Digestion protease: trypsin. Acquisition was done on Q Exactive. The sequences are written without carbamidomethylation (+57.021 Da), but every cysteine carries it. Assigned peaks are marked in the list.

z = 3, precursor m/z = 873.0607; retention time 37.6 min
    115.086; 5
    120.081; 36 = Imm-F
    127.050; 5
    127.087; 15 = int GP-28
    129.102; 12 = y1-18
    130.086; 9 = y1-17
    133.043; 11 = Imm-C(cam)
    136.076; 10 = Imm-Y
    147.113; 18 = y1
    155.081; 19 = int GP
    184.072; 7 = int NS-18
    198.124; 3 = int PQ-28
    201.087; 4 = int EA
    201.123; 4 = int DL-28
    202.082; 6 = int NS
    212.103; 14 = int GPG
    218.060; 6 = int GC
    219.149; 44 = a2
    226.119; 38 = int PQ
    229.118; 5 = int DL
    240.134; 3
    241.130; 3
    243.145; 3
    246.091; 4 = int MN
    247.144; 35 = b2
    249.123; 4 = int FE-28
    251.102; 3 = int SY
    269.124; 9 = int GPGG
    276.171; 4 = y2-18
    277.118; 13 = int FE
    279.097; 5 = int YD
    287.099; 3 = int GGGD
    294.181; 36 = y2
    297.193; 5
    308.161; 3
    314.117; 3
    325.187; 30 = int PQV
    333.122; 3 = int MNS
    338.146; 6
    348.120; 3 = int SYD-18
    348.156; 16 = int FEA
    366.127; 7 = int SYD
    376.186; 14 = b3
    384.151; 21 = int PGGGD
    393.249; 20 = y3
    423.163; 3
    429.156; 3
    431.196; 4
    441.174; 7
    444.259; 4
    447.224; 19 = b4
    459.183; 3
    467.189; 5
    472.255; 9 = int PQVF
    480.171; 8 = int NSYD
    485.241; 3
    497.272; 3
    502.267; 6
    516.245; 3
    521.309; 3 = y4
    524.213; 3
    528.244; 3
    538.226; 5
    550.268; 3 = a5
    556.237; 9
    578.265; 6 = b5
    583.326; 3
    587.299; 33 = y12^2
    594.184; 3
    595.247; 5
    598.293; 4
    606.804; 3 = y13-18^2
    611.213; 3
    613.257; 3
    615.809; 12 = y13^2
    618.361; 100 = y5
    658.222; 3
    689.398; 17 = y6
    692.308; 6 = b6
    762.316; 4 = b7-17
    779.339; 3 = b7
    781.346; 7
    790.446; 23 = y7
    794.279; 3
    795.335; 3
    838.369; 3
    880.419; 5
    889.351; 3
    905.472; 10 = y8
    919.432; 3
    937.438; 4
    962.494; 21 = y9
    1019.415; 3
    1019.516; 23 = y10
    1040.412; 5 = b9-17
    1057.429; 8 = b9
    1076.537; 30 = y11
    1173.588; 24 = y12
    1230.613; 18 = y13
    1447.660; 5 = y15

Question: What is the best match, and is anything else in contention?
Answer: VFEAMNSYDLGCGPGGGDTAPQVFK
Reliability: 99%

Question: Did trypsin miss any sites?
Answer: It has none.

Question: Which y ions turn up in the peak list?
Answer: y1, y2, y3, y4, y5, y6, y7, y8, y9, y10, y11, y12, y13 and y15.

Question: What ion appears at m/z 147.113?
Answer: The peak at m/z 147.113 belongs to y1, i.e. the last residue (K), charge 1+.